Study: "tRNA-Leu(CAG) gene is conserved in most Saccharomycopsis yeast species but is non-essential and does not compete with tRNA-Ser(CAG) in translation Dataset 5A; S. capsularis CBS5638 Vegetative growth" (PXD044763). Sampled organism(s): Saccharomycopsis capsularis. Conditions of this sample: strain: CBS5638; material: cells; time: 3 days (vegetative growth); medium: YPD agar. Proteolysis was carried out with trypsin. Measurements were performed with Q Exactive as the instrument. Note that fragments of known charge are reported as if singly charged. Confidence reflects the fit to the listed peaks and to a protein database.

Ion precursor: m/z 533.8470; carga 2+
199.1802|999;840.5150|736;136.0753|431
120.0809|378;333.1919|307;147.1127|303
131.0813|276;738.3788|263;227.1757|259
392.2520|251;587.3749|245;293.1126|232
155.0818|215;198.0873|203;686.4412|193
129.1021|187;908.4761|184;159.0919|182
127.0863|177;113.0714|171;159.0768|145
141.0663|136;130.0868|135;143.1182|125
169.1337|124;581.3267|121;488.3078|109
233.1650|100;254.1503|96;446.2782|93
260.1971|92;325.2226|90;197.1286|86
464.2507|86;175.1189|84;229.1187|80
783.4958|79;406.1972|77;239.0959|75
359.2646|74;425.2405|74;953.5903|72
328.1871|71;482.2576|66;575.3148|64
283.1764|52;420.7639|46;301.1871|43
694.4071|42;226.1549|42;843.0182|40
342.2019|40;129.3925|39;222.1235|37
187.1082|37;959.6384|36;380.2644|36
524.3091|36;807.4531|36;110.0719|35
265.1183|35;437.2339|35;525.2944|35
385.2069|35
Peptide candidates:
* LLGPVVEVLK (99%)
PTMs: none; Monoisotopic mass: 1065.6798 Da; Share of listed intensity explained: 44%; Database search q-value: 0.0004; Protein: cAMP-dependent protein kinase regulatory subunit (DASC09_017980, A0AAV5QI04); Stretches of unproven order: none
Ion assignments: 147.1127 [y1], 260.1971 [y2], 359.2646 [y3], 488.3078 [y4], 587.3749 [y5], 686.4412 [y6], 783.4958 [y7], 392.2520 [y7++], 840.5150 [y8], 420.7639 [y8++], 953.5903 [y9], 227.1757 [b2], 129.1021 [y1-H2O], 130.0868 [y1-NH3], 199.1802 [a2], 254.1503 [int. GPV], 328.1871 [int. VVE], 342.2019 [int. EVL], 425.2405 [int. PVVE], 524.3091 [int. PVVEV]